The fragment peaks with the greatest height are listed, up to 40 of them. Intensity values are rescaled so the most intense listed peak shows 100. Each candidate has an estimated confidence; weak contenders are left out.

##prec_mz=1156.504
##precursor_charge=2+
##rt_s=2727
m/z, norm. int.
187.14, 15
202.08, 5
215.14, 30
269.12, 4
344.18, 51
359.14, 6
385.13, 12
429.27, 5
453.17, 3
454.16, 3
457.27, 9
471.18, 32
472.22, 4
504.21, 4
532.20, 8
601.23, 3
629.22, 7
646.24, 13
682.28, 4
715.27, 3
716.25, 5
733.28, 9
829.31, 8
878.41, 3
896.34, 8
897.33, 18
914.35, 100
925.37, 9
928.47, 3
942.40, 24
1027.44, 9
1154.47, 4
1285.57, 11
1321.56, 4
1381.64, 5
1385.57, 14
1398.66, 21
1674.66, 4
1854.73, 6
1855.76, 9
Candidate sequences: {"TLEIPGNSDPNM[Oxidation]IPDGDFNSY": 0.90}
Modifications: oxidation on M12 | Formula: C99H146N24O38S | Theoretical neutral mass: 2310.9951 Da | Matched intensity: 75% | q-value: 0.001 | Precursor neutral mass: 2310.993 Da | Stretches of unproven order: T1-L2, P5-D9, P10-M12, P14-Y21
Annotated peaks: y8 914.35, b3 344.18, internal PGNSD 471.18, b2 215.14, b13 1398.66, y8-NH3 897.33, a2 187.14, y12 1385.57, internal PDGDFN 646.24, internal PDGD 385.13, b12 1285.57, y9 1027.44, b4 457.27, internal PDGDF 532.20, y8-H2O 896.34, internal PNM[Oxidation] 359.14, internal NS 202.08, a4 429.27, internal PNM[Oxidation]I 472.22, y12-CH4SO 1321.56

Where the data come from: The biological material was derived from Homo sapiens. Recorded for this sample: material: serum. There was no protease digestion in this experiment. MS instrument: Q Exactive.